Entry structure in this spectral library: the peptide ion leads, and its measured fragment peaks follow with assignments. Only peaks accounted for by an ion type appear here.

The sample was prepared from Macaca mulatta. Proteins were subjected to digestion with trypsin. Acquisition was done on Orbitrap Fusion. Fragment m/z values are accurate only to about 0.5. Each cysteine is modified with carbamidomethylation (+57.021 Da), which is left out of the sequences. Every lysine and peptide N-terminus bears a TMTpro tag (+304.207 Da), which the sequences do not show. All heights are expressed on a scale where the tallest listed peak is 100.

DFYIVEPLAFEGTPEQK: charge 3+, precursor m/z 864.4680
403.22 [8](y4(2+)) 451.34 [9](y1) 579.34 [7](y2) 611.32 [4](y8-H2O(2+)) 641.32 [9](b8(2+)) 676.80 [33](b9(2+)) 708.32 [5](y3) 730.31 [4](b3) 750.35 [18](b10(2+)) 760.86 [7](y11(2+))
805.47 [100](y4) 806.47 [35](y4 M+1) 814.88 [7](b11(2+)) 843.38 [16](b4) 894.41 [32](b13(2+)) 906.48 [11](y5) 907.42 [4](y5 M+1) 942.50 [19](b5) 943.44 [10](b5 M+1) 945.41 [14](y6-H2O)
946.40 [6](y6-H2O M+1) 963.46 [30](y6) 964.41 [12](y6 M+1) 1071.50 [56](b6) 1072.51 [29](b6 M+1) 1074.51 [6](y7-H2O) 1092.51 [6](y7) 1093.52 [4](y7 M+1) 1221.57 [5](y8-H2O) 1239.58 [4](y8)
1281.61 [6](b8) 1352.63 [12](b9) 1353.64 [9](b9 M+1) 1499.70 [4](b10) 1628.75 [5](b11) 1629.80 [4](b11 M+1) 1786.86 [7](b13) 1787.90 [7](b13 M+1)
Estimated probability: 99%

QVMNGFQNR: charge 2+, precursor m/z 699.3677
405.23 [18](a1) 417.34 [11](y3) 433.25 [67](b1) 504.30 [13](a2) 532.37 [50](b2) 621.29 [33](y5) 663.44 [55](b3) 664.45 [12](b3 M+1) 690.37 [55](precursor-H2O(2+)) 735.30 [29](y6)
777.37 [37](b4) 834.45 [16](b5) 866.39 [71](y7) 867.27 [18](y7 M+1) 965.45 [100](y8) 966.51 [20](y8 M+1) 981.48 [38](b6) 1109.59 [20](b7) 1223.63 [36](b8) 1224.55 [16](b8 M+1)
Estimated probability: 99%

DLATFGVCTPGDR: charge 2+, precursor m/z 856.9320
420.24 [54](b1) 427.16 [10](y4-NH3) 444.20 [20](y4) 533.30 [25](b2) 545.32 [10](y5) 604.40 [42](b3) 687.36 [11](b4-H2O) 705.35 [48](b4 or y6) 804.36 [13](y7) 824.42 [10](a5)
834.45 [24](b5-H2O) 847.91 [32](precursor-H2O(2+)) 861.37 [21](y8) 909.44 [18](b6) 1008.54 [74](b7 or y9) 1109.54 [56](y10) 1110.49 [11](y10 M+1) 1168.59 [18](b8) 1180.51 [39](y11) 1181.41 [15](y11 M+1)
1269.61 [31](b9) 1270.58 [9](b9 M+1) 1293.61 [100](y12) 1294.58 [37](y12 M+1) 1538.73 [58](b12) 1539.72 [25](b12 M+1)
Estimated probability: 99%